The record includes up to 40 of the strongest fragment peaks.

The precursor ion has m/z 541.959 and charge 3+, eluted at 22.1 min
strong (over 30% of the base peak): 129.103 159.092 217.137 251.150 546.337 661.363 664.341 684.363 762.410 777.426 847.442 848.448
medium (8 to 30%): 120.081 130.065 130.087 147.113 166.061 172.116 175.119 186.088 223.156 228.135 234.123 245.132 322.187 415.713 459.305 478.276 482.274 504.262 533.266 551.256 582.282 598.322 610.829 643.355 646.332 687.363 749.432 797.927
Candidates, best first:
  LHAGVADLWDSGRVK [near certain]
Modified residues: none
Matched intensity: 62%
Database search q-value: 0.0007
Protein match: alpha-L-rhamnosidase (CCNA_01029, A0A0H3C8G4)
Species: Caulobacter vibrioides
Precursor neutral mass: 1622.855 Da
Peak annotations: 129.10 y1-H2O, 130.09 y1-NH3, 147.11 y1, 159.09 imm(W), 223.16 a2, 228.14 internal AGV, 251.15 b2, 322.19 b3, 415.71 y7-NH3^2, 459.31 y4, 478.28 b5, 504.26 y14^3, 546.34 y5, 643.36 y6-H2O, 646.33 b7-H2O, 661.36 y6, 664.34 b7, 687.36 y13^2, 749.43 a8, 777.43 b8, 847.44 y7

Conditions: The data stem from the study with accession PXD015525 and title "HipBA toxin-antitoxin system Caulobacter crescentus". Taxonomy: Caulobacter vibrioides NA1000. Recorded for this sample: strain: NA1000; material: cells; genotype: wild type; time: exponential phase; medium: PYE; extract: SCX fraction, IMAC phosphopeptide enrichment. Protease: trypsin. Measured on Q Exactive (HCD).